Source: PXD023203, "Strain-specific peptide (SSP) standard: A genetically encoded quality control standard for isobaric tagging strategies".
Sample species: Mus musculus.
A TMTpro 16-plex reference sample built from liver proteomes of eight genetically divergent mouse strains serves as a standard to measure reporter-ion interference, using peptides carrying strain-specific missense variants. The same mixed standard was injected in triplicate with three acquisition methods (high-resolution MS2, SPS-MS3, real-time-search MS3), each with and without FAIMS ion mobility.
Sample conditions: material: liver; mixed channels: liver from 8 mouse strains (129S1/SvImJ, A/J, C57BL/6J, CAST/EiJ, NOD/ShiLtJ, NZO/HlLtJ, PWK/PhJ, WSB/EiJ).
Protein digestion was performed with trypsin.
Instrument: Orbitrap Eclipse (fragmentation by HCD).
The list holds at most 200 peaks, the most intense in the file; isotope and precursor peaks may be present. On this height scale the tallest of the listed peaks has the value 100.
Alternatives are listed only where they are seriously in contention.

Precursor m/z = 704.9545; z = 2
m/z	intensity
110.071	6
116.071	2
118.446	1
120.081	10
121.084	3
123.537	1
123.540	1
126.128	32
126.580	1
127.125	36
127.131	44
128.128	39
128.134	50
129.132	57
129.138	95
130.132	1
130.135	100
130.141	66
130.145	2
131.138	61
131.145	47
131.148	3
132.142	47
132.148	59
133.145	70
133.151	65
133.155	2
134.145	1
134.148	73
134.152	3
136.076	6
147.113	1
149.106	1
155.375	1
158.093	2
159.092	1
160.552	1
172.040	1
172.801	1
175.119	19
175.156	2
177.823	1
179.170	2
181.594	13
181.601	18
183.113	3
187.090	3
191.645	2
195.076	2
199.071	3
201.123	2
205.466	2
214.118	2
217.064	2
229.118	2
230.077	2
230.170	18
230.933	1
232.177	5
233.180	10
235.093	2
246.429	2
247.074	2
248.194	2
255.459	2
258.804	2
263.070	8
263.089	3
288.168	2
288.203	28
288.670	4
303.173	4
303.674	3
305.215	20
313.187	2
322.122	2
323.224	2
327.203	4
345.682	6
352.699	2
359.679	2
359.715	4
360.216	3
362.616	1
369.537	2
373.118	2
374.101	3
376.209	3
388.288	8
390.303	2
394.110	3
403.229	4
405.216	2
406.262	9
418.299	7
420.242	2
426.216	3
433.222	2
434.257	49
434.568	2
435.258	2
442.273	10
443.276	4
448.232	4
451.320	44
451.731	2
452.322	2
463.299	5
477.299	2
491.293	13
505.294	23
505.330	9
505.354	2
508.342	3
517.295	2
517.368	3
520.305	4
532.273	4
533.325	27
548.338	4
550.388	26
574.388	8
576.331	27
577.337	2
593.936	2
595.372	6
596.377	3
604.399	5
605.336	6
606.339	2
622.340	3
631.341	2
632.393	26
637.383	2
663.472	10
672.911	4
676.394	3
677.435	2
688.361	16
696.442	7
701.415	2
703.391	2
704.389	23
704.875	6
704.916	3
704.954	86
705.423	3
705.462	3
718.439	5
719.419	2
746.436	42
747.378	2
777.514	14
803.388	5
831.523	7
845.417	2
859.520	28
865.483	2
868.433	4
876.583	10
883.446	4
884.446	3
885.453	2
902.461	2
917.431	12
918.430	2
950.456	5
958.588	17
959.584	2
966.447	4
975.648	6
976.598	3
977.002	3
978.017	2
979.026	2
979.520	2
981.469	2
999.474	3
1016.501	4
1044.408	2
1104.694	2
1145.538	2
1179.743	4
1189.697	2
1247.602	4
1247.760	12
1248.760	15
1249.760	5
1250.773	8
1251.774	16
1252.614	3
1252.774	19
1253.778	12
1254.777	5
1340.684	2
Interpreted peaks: 451.320 -> y(1) +K[TMTpro]; 550.388 -> y(2) +V; 663.472 -> y(3) +I; 777.514 -> y(4) +N; 876.583 -> y(5) +V; 975.648 -> y(6) +V; 434.257 -> b(1) +[TMTpro]-E; 533.325 -> b(2) +V; 632.393 -> b(3) +V; 746.436 -> b(4) +N; 859.520 -> b(5) +I; 958.588 -> b(6) +V; 406.262 -> a(1); 505.330 -> a(2); 604.399 -> a(3); 718.439 -> a(4); 831.523 -> a(5); 696.442 -> precursor-NH3²⁺; 704.954 -> precursor²⁺; 313.187 -> int(VVN); 327.203 -> int(VNI); 305.215 -> intact tag; 126.128 -> reporter ion; 127.125 -> reporter ion; 127.131 -> reporter ion; 128.128 -> reporter ion; 128.134 -> reporter ion; 129.132 -> reporter ion; 129.138 -> reporter ion; 130.132 -> reporter ion; 130.135 -> reporter ion; 130.141 -> reporter ion; 130.145 -> reporter ion; 131.138 -> reporter ion; 131.145 -> reporter ion; 131.148 -> reporter ion; 132.142 -> reporter ion; 132.148 -> reporter ion; 133.145 -> reporter ion; 133.151 -> reporter ion; 133.155 -> reporter ion; 134.145 -> reporter ion; 134.148 -> reporter ion; 134.152 -> reporter ion; 435.258 -> b(1) 13C; 452.322 -> y(1) 13C; 959.584 -> b(6) 13C
Top hit: [TMTpro]-EVVNIVK[TMTpro]
Conf.: 99%
Modified residues: a TMTpro tag on the N-terminus and a TMTpro tag on K7
Theoretical neutral mass: 1407.8946 Da
Explained intensity: 67%
Bond coverage: 6 of 6
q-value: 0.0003
Protein: von Willebrand factor A domain-containing protein 8 (Vwa8, Q8CC88)
Protein positions: 978-984
Protein's organism: Mus musculus
Measured neutral mass: 1407.894 Da
Residues the ladder does not order: none
Likely co-fragmented peptide: [TMTpro]-GGTFTDVFAQC[Carbamidomethyl]PGGHVR/3 at m/z 704.02, with 175.119 -> y(1); 520.305 -> b(3); 622.340 -> y(6); 883.446 -> b(6); 981.469 -> y(9)